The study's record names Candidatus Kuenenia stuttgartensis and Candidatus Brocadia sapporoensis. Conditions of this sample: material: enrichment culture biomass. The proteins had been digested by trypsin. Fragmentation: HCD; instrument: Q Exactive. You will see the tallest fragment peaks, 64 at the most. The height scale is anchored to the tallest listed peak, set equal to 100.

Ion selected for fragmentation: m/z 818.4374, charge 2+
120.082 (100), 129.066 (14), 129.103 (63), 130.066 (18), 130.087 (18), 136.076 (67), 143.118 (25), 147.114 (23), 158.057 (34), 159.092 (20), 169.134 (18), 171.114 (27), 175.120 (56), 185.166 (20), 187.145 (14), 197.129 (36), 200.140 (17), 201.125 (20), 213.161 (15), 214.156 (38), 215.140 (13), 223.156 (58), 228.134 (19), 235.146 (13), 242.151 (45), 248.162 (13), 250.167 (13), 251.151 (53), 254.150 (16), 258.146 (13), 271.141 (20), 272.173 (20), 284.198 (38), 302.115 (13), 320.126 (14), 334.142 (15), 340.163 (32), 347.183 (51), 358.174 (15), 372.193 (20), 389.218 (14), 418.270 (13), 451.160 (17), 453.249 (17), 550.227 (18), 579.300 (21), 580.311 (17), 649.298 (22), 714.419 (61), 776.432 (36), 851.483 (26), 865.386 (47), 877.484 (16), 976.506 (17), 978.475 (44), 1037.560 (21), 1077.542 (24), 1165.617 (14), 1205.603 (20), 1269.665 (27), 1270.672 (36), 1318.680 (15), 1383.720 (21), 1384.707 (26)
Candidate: QLFADALTPVSAFQK [fairly high]
Error: -4.0 ppm | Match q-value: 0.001 | From protein: Anthranilate synthase component 1 (trpE, Q1PZV4) | Residues: 26-40 | Observed mass: 1634.860 Da | Residues whose order the peaks leave open: Q1-L2, A4-L7, P9-V10, S11-Q14
Fragment assignments: 147.114 y1, 580.311 y5, 776.432 y7, 877.484 y8, 242.151 b2, 389.218 b3, 129.103 y1-H2O, 130.087 y1-NH3, 258.146 y2-NH3, 372.193 b3-NH3, 214.156 a2, 120.082 F immonium